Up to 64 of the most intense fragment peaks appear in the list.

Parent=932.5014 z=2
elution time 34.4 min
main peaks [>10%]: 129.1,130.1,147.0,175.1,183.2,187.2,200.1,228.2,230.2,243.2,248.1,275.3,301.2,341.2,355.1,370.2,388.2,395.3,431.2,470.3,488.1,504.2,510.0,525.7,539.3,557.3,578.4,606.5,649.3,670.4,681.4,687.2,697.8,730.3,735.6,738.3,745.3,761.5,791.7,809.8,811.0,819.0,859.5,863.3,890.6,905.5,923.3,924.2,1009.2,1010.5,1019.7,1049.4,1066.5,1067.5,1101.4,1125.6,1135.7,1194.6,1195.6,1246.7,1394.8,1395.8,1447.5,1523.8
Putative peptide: NLLESLKGNRTENFTK (high)
PTMs: none; Formula: C80H134N24O27; Precursor error: +1.7 ppm; Bond coverage: 10 of 15; Source protein: Poly(A) RNA polymerase, mitochondrial (MTPAP, Q9NVV4); Organism: Homo sapiens; Measured neutral mass: 1862.988 Da; Order not shown by the fragments: N1-L2, G8-R10, T11-N13
Peaks accounted for: y1+ 147.0, y2+ 248.1, y3+ 395.3, y9+ 1066.5, y10+ 1194.6, y12+ 1394.8, y12++ 697.8, y13+ 1523.8, y14++ 819.0, b2+ 228.2, b3+ 341.2, b4+ 470.3, b5+ 557.3, b6+ 670.4, b10+ 1125.6, b13++ 735.6, b15++ 859.5, y1-H2O+ 129.1, y2-H2O+ 230.2, y9-NH3+ 1049.4, b5-H2O+ 539.3, a2+ 200.1, precursor-H2O++ 923.3, y9+ M+1 1067.5, y10+ M+1 1195.6, y12+ M+1 1395.8

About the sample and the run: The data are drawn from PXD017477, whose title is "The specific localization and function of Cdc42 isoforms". Origin (species): Homo sapiens. The sample: strain: HEK; material: cell lysate; extract: GFP-Trap immunoprecipitation, on-bead trypsin/LysC digest; time: 2 days after transfection. Protein cleavage by trypsin. Precursors were fragmented using HCD; instrument: Orbitrap Fusion. The fragment scans are low resolution (about ±0.5 m/z).